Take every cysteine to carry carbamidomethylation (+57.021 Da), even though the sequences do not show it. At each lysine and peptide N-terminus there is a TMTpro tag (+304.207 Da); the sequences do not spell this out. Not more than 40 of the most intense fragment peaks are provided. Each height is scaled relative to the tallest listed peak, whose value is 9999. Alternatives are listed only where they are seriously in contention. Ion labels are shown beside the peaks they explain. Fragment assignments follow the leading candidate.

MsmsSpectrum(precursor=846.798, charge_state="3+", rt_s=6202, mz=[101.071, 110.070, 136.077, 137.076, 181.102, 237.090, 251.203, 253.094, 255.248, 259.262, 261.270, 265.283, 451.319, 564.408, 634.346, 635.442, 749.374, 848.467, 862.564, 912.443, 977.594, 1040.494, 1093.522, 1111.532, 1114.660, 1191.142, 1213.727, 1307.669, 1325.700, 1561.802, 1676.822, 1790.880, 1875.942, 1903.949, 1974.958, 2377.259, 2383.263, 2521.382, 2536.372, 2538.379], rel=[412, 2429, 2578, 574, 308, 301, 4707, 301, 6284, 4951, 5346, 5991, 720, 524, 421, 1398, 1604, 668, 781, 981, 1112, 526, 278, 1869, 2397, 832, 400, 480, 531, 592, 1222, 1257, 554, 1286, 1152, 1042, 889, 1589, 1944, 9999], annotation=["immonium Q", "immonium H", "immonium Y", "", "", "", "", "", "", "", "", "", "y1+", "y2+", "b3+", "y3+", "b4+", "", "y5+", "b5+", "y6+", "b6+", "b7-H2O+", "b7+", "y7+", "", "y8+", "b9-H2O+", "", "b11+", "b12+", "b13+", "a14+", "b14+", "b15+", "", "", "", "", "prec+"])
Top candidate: NSQDYQALTVHDNLAIK 99%
Elemental formula: C99[13C]14H182N26[15N]4O35
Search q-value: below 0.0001
Order taken from the database: N1-Q3, L8-T9

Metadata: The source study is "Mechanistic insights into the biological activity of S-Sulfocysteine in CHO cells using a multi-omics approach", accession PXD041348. Organism of origin: Cricetulus griseus. Recorded for this sample: run type: fraction series; strain: CHO-K1 GS; material: cells; extract: tryptic peptides, high pH reversed-phase fraction; fraction: fraction 3. Digest: trypsin. What were the spectra measured on? timsTOF Pro.